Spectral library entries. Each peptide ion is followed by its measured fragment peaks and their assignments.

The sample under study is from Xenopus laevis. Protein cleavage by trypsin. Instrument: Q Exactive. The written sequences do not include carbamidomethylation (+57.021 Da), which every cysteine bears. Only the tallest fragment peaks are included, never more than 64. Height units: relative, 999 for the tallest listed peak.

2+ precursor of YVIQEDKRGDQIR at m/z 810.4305
- 112.0870 | 18 (immonium R-NH3)
- 124.8120 | 13
- 136.0760 | 37 (immonium Y)
- 155.0690 | 14
- 157.1070 | 16 (y1-H2O)
- 158.9640 | 22
- 175.1190 | 369 (y1)
- 184.8720 | 13
- 235.1440 | 117 (a2)
- 242.1500 | 28 (internal IQ)
- 263.1390 | 167 (b2)
- 288.2020 | 21 (y2)
- 373.1350 | 29 (internal QED)
- 376.2230 | 20 (b3)
- 398.2490 | 22 (y3-H2O)
- 416.2620 | 739 (y3)
- 430.3350 | 16
- 436.7570 | 722 (y7^2)
- 486.2190 | 52 (internal IQED)
- 494.2700 | 158 (y8^2)
- 504.2850 | 17 (b4)
- 507.7360 | 17
- 588.3100 | 87 (y5)
- 605.7940 | 27
- 622.8230 | 25 (y10^2)
- 661.7840 | 20
- 670.8470 | 72 (y11-NH3^2)
- 679.3630 | 97 (y11^2)
- 723.3690 | 20 (b12^2)
- 732.3770 | 31
- 748.3470 | 153 (b6)
- 754.3300 | 31
- 780.4140 | 133
- 782.4030 | 22
- 789.4170 | 62
- 793.4050 | 67
- 801.9190 | 999 (parent-NH3^2)
- 850.3460 | 19
- 855.4780 | 29 (y7-NH3)
- 872.5080 | 250 (y7)
- 970.5050 | 32 (y8-NH3)
- 1032.5500 | 50 (b8)
- 1099.5500 | 55 (y9-NH3)
- 1187.5699 | 17 (b10-NH3)
- 1204.6000 | 470 (b10)
- 1227.6000 | 28 (y10-NH3)
- 1332.6500 | 23 (b11)
- 1417.7300 | 54
- 1445.7400 | 98 (b12)
- 1463.7500 | 26
Estimated probability: 99%

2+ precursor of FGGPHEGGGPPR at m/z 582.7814
- 84.0816 | 371
- 86.0970 | 188
- 87.0561 | 176
- 102.0550 | 145 (immonium E)
- 102.5900 | 102
- 110.0720 | 626 (immonium H)
- 118.0870 | 94
- 120.0820 | 356 (immonium F)
- 125.1170 | 109
- 129.1020 | 804
- 130.0870 | 182
- 132.7050 | 97
- 136.0760 | 443
- 138.5780 | 103
- 147.1130 | 495
- 158.9640 | 780
- 175.1190 | 111 (y1)
- 178.0520 | 121
- 184.0730 | 166
- 227.7340 | 97
- 275.2080 | 136
- 277.1130 | 117
- 285.1350 | 178
- 369.2270 | 144 (y3)
- 388.2910 | 152
- 403.7000 | 486 (y8^2)
- 443.2200 | 109 (y9-H2O^2)
- 452.2260 | 763 (y9^2)
- 465.9760 | 97
- 475.2250 | 103
- 480.7370 | 805 (y10^2)
- 496.2340 | 139 (b5)
- 500.2330 | 124 (y11-H2O^2)
- 509.2480 | 861 (y11^2)
- 540.2880 | 999 (y6)
- 565.2530 | 145
- 567.2620 | 420
- 573.7650 | 630 (parent-H2O^2)
- 597.2710 | 137
- 625.2640 | 191 (b6)
- 647.8040 | 105
- 669.3360 | 716 (y7)
- 806.3890 | 193 (y8)
- 951.6490 | 104
Estimated probability: 99%

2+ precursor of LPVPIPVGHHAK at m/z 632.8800
- 100.1120 | 29
- 102.0560 | 34
- 110.0720 | 49 (immonium H)
- 120.0810 | 27
- 123.0810 | 31
- 129.1020 | 110 (y1-H2O)
- 136.0760 | 32
- 147.1130 | 38 (y1)
- 169.1340 | 142 (internal PV-CO)
- 175.1200 | 28
- 178.0530 | 34
- 183.1462 | 560
- 184.1520 | 39
- 197.1290 | 178 (internal PV)
- 201.1230 | 82 (y2-NH3)
- 211.1440 | 999 (b2)
- 218.1500 | 32 (y2)
- 229.1170 | 39
- 246.1570 | 25
- 282.2180 | 30 (a3)
- 292.2020 | 27 (b3-H2O)
- 310.2120 | 272 (b3)
- 340.1490 | 38
- 347.2040 | 74
- 355.2090 | 71 (y3)
- 373.2090 | 255 (y7^2)
- 407.2660 | 72 (b4)
- 453.2360 | 24
- 460.2880 | 129
- 478.2770 | 189 (y9^2)
- 492.3480 | 30
- 520.3490 | 40 (b5)
- 527.8120 | 37 (y10^2)
- 549.2890 | 67 (y5)
- 573.3710 | 52
- 576.3380 | 33 (y11^2)
- 599.3050 | 48 (internal PVGHHA)
- 601.3480 | 41 (internal PIPVGH)
- 611.0090 | 24
- 617.3140 | 24
- 702.4160 | 81
- 727.4010 | 57
- 738.4050 | 56
- 745.4100 | 676 (y7)
- 809.4400 | 58
- 858.4930 | 40 (y8)
- 937.5340 | 50
- 955.5460 | 787 (y9)
- 1054.6200 | 111 (y10)
Estimated probability: 99%

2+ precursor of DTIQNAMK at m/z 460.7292
- 69.0706 | 31
- 70.0659 | 86
- 72.0816 | 76
- 74.0608 | 39 (immonium T)
- 84.0726 | 341
- 86.0970 | 999 (immonium L/I)
- 88.0398 | 125 (a1)
- 101.0710 | 59 (immonium Q)
- 102.0560 | 66
- 104.0530 | 29 (immonium M)
- 120.0810 | 30
- 127.0870 | 33
- 129.1020 | 162 (y1-H2O)
- 130.0860 | 93 (y1-NH3)
- 141.1020 | 87
- 144.0650 | 234
- 147.1130 | 156 (y1)
- 157.1330 | 128
- 170.0930 | 29
- 171.0760 | 50
- 175.1190 | 100
- 185.1280 | 40
- 186.1240 | 31
- 187.1440 | 91
- 189.0870 | 400 (a2)
- 197.1290 | 34
- 198.0870 | 32
- 199.0720 | 61 (b2-H2O)
- 217.0820 | 205 (b2)
- 242.1500 | 55 (internal IQ)
- 261.9720 | 77
- 278.1530 | 64 (y2)
- 284.1610 | 64
- 297.1190 | 35
- 303.2160 | 29
- 312.1540 | 65 (b3-H2O)
- 314.1450 | 56 (internal QNA)
- 349.1910 | 55 (y3)
- 352.6910 | 38 (y6^2)
- 417.2550 | 59
- 427.2290 | 30 (internal IQNA)
- 445.1850 | 30 (internal QNAM)
- 463.2340 | 144 (y4)
- 574.2660 | 176 (y5-NH3)
- 591.2920 | 311 (y5)
- 599.3190 | 132
- 704.3750 | 268 (y6)
Estimated probability: 99%

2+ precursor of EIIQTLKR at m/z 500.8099
- 70.0660 | 286
- 72.0815 | 282
- 84.0647 | 264
- 86.0970 | 999 (immonium L/I)
- 87.0559 | 122
- 101.0663 | 191
- 102.0550 | 149 (a1)
- 110.0720 | 506
- 120.0810 | 152
- 123.0810 | 131
- 129.1020 | 248
- 130.0860 | 128
- 133.0610 | 117
- 136.0760 | 74
- 147.1130 | 140
- 166.0610 | 106
- 169.0860 | 96
- 175.1190 | 232 (y1)
- 182.0920 | 344
- 197.1290 | 101
- 215.1390 | 525 (a2)
- 220.1450 | 224
- 238.1550 | 114
- 240.1340 | 166
- 243.1340 | 267 (b2)
- 258.1450 | 101
- 276.1570 | 98
- 303.2140 | 69 (y2)
- 314.6930 | 78 (y5-NH3^2)
- 360.7290 | 82
- 367.7190 | 207
- 374.7270 | 76
- 379.7470 | 246 (y6^2)
- 410.2620 | 76
- 416.2980 | 80 (y3)
- 424.2610 | 154
- 464.2740 | 182
- 468.2790 | 82
- 471.2470 | 140
- 482.2900 | 277
- 486.2880 | 157
- 491.8060 | 353 (parent-H2O^2)
- 508.3040 | 76
- 517.3460 | 252 (y4)
- 632.8830 | 137
- 645.4050 | 342 (y5)
- 654.3860 | 224
- 758.4860 | 371 (y6)
Estimated probability: 99%